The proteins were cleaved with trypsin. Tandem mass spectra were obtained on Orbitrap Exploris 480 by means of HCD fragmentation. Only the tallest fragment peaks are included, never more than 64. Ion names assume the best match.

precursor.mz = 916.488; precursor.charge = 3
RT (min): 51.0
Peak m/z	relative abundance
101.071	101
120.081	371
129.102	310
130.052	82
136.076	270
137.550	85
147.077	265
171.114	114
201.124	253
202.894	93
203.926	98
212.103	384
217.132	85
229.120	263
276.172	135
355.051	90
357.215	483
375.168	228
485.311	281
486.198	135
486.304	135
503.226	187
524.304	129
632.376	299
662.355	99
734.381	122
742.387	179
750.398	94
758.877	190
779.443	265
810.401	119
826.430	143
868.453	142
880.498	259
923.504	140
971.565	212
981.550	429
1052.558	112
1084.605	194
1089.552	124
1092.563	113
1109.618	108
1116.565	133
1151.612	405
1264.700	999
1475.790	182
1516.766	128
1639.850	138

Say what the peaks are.
immonium Q 101.071
immonium F 120.081
y1-NH3 130.052
immonium Y 136.076
y1 147.077
a2 201.124
internal PN 212.103
b2 229.120
internal FK 276.172
y3 357.215
internal PNY 375.168
y4 485.311
internal PNYQ 503.226
b5-H2O 524.304
y5 632.376
y12 2+ 742.387
y6 779.443
y7 880.498
b8 923.504
y8 981.550
b9 1052.558
y9-NH3 1092.563
y9 1109.618
b10 1151.612
b11 1264.700
b13 1475.790

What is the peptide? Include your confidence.
1. DLISIFHPEVLPNYQTTFFKPLQ, probability 99%